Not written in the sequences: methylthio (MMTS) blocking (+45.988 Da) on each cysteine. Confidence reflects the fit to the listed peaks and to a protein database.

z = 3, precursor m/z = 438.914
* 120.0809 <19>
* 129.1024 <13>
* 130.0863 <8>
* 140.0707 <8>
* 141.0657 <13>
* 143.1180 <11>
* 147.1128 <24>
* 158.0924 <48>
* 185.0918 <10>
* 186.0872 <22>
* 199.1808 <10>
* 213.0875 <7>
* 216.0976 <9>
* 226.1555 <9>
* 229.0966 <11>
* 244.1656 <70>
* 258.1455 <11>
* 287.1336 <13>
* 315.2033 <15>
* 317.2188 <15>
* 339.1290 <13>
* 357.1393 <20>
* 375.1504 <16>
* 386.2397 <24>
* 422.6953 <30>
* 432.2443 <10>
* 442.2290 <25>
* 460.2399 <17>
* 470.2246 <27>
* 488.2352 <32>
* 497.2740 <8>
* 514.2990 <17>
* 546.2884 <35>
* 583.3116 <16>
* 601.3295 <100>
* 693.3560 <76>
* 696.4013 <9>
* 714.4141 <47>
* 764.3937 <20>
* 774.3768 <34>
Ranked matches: {"ETSGIILSQAAPK": 0.99}
Monoisotopic mass: 1313.7191 Da
Matched intensity: 39%
Bonds covered: 7 of 12
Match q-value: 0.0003
Precursor neutral mass: 1313.720 Da
Stretches of unproven order: E1-G4, I6-S8
Assignments:
ion	m/z
y1 +K	147.1128
y2 +P	244.1656
y3 +A	315.2033
y4 +A	386.2397
y5 +Q	514.2990
b4	375.1504
b5 +I	488.2352
y1-H2O	129.1024
y1-NH3	130.0863
y2-H2O	226.1555
y5-NH3	497.2740
b2-H2O	213.0875
b4-H2O	357.1393
b5-H2O	470.2246
b6-H2O	583.3116
a5	460.2399
internal SQ	216.0976
internal SGI	258.1455
internal SQA	287.1336

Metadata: The sample material stems from Rattus norvegicus. The peptides result from digestion with trypsin. MS instrument: Orbitrap Exploris 480 | fragmentation: HCD.